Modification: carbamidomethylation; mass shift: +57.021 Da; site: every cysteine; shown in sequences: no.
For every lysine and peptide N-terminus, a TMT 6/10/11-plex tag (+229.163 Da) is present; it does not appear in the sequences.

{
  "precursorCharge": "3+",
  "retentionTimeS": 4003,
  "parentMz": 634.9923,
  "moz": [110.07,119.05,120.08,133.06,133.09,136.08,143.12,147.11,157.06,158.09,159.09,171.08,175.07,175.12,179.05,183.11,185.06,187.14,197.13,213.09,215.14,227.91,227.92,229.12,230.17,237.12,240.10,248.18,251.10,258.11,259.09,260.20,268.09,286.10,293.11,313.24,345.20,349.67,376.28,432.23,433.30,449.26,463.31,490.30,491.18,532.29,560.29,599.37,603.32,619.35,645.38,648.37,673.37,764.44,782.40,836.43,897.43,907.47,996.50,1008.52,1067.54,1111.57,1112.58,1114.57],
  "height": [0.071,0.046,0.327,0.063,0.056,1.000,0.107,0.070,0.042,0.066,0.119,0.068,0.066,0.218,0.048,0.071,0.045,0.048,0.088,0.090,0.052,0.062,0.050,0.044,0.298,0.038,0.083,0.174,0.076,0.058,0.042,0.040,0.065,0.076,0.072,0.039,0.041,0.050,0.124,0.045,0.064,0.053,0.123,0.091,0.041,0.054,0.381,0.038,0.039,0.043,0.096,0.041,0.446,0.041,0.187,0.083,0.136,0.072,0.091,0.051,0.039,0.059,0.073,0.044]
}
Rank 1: DSQLYAVDYETLTR, probability 99%
Theoretical neutral mass: 1901.9574 Da
Matched intensity: 55%
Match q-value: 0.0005
Protein's organism: Homo sapiens
Annotation: 175.12 y1; 490.30 y4; 619.35 y5; 782.40 y6; 897.43 y7; 996.50 y8; 1067.54 y9; 345.20 b1; 432.23 b2; 560.29 b3; 673.37 b4; 836.43 b5; 907.47 b6; 158.09 y1-17; 532.29 a3; 645.38 a4; 187.14 internal TL-28; 197.13 internal TL-18; 215.14 internal TL; 293.11 internal YE; 136.08 immonium Y; 230.17 intact tag

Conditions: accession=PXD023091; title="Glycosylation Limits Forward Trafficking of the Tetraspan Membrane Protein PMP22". Derived from Homo sapiens. Sample details: strain: HEK293; material: cell lysate; treatment: anti-myc co-immunoprecipitation (PMP22 bait); extract: anti-myc immunoprecipitate; method: TMT 6-plex, MudPIT LC-MS/MS. Enzyme used for proteolysis: trypsin. Fragment ions were generated by HCD.